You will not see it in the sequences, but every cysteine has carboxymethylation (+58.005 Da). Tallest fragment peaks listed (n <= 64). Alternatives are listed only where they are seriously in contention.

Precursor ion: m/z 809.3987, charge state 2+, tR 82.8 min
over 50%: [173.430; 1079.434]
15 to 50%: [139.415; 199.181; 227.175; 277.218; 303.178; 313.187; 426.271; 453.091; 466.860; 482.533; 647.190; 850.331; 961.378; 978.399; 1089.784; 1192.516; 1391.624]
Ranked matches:
1. LLAQLTQECQEQR	99%
Calculated monoisotopic mass: 1616.7828 Da | Precursor mass error: +0.0 ppm | Explained intensity: 63% | Bond coverage: 6 of 12 | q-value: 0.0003 | Protein match: 1-phosphatidylinositol 4,5-bisphosphate phosphodiesterase beta-3 (Plcb3, P51432) | Position in protein: 1168-1180 | Species: Mus musculus | Observed mass: 1616.783 Da
Ion assignments: a2 199.18 | b2 227.18 | y2 303.18 | int LAQ 313.19 | b4 426.27 | y6 850.33 | y7-NH3 961.38 | y7 978.40 | y8 1079.43 | y9 1192.52 | y11 1391.62

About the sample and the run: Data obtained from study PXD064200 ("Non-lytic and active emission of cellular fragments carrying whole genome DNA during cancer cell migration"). Sample: Mus musculus. Proteolysis was carried out with trypsin. Instrument: Orbitrap Fusion.